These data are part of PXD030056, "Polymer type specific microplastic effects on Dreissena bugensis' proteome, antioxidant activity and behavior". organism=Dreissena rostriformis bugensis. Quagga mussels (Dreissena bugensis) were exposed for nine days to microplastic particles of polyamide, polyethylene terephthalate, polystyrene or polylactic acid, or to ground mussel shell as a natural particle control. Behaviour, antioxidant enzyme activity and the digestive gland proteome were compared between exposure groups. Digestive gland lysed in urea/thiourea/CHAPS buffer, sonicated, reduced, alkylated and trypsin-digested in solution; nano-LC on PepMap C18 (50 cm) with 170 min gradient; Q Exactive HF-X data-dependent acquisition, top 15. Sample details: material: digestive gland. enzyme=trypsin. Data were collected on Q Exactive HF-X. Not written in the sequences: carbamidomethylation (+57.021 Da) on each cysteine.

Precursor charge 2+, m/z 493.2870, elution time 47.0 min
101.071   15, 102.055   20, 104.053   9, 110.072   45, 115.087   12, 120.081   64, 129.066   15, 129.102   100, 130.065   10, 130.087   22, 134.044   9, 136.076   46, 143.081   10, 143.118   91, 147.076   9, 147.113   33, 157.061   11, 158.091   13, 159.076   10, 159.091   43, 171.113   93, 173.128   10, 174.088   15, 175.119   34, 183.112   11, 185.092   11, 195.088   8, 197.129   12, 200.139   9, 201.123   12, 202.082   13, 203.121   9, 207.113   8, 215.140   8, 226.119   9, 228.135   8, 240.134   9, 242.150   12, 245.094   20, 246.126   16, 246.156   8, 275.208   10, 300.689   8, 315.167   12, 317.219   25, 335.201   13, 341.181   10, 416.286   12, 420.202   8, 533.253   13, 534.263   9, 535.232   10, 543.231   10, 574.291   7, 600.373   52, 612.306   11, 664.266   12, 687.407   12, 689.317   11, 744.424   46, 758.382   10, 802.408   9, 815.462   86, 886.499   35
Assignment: VAAGSPSVGIK
Probability correct: 99%
Cleavages seen: 8 of 10
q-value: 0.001
Protein: Proteasome subunit alpha type (DPMN_075789, A0A9D3YL62)
Peak annotations: y1-H2O (129.102), y1-NH3 (130.087), a2 (143.118), y1 (147.113), b2 (171.113), b3 (242.150), y6^2 (300.689), y3 (317.219), y7-H2O^2 (335.201), int. PSVG (341.181), y4 (416.286), y6 (600.373), y7 (687.407), y8 (744.424), y9 (815.462), y10 (886.499)